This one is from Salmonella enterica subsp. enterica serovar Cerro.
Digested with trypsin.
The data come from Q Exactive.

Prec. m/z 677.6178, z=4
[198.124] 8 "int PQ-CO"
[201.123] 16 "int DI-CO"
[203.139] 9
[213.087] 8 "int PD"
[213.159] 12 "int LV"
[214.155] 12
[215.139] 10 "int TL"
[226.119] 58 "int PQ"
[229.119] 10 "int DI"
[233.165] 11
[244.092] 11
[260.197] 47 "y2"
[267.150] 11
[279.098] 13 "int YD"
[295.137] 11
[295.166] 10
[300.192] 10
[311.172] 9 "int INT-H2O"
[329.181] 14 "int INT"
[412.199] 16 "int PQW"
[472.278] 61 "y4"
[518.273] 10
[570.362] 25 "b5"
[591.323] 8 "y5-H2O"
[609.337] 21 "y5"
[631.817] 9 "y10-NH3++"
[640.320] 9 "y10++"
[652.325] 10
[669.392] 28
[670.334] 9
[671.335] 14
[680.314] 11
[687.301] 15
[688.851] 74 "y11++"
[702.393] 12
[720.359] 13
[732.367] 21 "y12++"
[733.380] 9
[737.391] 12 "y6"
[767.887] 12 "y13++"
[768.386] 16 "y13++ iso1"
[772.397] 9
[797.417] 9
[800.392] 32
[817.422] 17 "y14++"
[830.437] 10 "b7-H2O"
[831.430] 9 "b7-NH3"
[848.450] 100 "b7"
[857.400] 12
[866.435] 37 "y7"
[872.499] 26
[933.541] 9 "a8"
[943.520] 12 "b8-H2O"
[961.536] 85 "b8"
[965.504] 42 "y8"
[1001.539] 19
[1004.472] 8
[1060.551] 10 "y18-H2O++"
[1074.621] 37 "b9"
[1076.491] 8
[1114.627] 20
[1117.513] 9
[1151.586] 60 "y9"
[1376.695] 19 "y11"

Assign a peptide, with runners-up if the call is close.
- KINTLYDILVASPQWVEQHPDLK | firm

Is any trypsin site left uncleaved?
The enzyme failed to cut after K1, giving a count of 1.

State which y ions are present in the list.
y2, y4, y5, y6, y7, y8, y9, y10, y11, y12, y13 and y14.

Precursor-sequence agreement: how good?
The theoretical m/z is 677.6168, which gives an error of +1.5 ppm.